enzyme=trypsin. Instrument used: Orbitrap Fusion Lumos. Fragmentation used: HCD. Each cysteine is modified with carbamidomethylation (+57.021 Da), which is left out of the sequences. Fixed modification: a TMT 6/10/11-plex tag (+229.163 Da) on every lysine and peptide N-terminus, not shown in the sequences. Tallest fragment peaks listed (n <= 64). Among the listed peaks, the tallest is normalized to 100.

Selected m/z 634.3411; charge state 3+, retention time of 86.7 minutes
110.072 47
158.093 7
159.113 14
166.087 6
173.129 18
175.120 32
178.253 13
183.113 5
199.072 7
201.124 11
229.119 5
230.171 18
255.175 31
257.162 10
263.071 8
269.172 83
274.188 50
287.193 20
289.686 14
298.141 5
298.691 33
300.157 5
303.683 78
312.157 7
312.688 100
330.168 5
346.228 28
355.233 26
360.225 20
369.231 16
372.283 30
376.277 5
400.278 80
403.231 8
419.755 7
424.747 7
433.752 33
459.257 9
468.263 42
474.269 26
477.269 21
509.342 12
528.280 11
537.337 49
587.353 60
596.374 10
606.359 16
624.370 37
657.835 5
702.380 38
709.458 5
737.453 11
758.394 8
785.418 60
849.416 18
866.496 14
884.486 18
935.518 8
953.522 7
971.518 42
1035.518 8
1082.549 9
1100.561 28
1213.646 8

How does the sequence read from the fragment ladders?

Taking the precursor at m/z 634.3411 with its charge of 3+, we get a neutral mass of 1900.001 Da.

y series (read from the C-terminus; start 19.018, water plus a proton):
y1 175.120: +156.102 = R
y2 274.188: +99.068 = V
y3 403.231: +129.043 = E
y4 474.269: +71.038 = A
y5 587.353: +113.084 = L/I
y6 702.380: +115.027 = D
y7 849.416: +147.036 = M(+15.99)
y9 1035.518: +186.102 = a gap, perhaps S + V
From the last y ion to the intact peptide (MH+): 865.49 = a gap that this step does not resolve

b ladder as read from the N-terminus, with a proton (1.007) as the base:
b1 287.193: +286.186 = G with the terminal +229.16
b2 400.278: +113.085 = L/I
b3 537.337: +137.059 = H
b4 624.370: +87.033 = S
b5 737.453: +113.083 = L/I
b6 866.496: +129.043 = E
b7 953.522: +87.026 = S

Between the cleavages of b 953.522 and y 849.416, by the precursor mass: 99.08 = V

Sequence matched: GIHSLESVM(+15.99)DLAEVR (theoretical mass 1899.993 Da). The steps do not tell L from I, so the letters chosen there are not shown by the ladders.

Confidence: 99%
Fragment annotation:
  175.120 y1
  274.188 y2
  403.231 y3
  474.269 y4
  587.353 y5
  702.380 y6
  849.416 y7
  1035.518 y9
  287.193 b1
  400.278 b2
  537.337 b3
  269.172 b3 2+
  624.370 b4
  312.688 b4 2+
  737.453 b5
  369.231 b5 2+
  866.496 b6
  433.752 b6 2+
  953.522 b7
  477.269 b7 2+
  657.835 b10 2+
  158.093 y1-NH3
  257.162 y2-NH3
  785.418 y7-CH4SO
  884.486 y8-CH4SO
  971.518 y9-CH4SO
  1100.561 y10-CH4SO
  1213.646 y11-CH4SO
  606.359 b4-H2O
  303.683 b4-H2O 2+
  360.225 b5-H2O 2+
  424.747 b6-H2O 2+
  935.518 b7-H2O
  468.263 b7-H2O 2+
  372.283 a2
  509.342 a3
  596.374 a4
  709.458 a5
  173.129 internal-SL-CO
  183.113 internal-SL-H2O
  201.124 internal-SL
  229.119 internal-DL
  263.071 internal-M(+15.99)D
  300.157 internal-DLA
  312.157 internal-SLE-H2O
  330.168 internal-SLE
  110.072 Imm-H
  230.171 cleaved tag